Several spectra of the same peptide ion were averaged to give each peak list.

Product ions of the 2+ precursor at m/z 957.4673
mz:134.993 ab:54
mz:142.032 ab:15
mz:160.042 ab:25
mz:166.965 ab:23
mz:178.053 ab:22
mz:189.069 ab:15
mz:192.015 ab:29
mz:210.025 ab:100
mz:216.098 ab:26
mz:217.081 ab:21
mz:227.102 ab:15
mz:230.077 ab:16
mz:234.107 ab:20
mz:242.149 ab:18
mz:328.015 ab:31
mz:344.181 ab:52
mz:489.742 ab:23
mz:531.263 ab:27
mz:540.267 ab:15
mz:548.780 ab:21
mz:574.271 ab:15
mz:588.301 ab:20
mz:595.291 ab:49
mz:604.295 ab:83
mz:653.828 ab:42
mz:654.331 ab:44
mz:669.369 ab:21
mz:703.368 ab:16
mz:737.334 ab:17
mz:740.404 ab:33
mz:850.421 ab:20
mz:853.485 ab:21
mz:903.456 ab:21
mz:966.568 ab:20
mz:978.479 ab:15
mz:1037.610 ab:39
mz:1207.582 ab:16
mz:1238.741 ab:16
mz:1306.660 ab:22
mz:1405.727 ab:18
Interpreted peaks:
  669.369 y7
  740.404 y8 +A
  853.485 y9 +I
  966.568 y10 +L
  1037.610 y11 +A
  189.069 b2 +GM
Peptide call: GMN(deam)DEETVALIAGGHTLGK (prob. 90%)
Calculated monoisotopic mass: 1912.9200 Da | Explained intensity: 13% | Cleavages seen: 6 of 18 | Source protein: Catalase-peroxidase (katG, P13029) | Position in protein: 253-271 | Protein's organism: Escherichia coli

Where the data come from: The origin of the sample is Escherichia coli. Precursor fragmentation: HCD.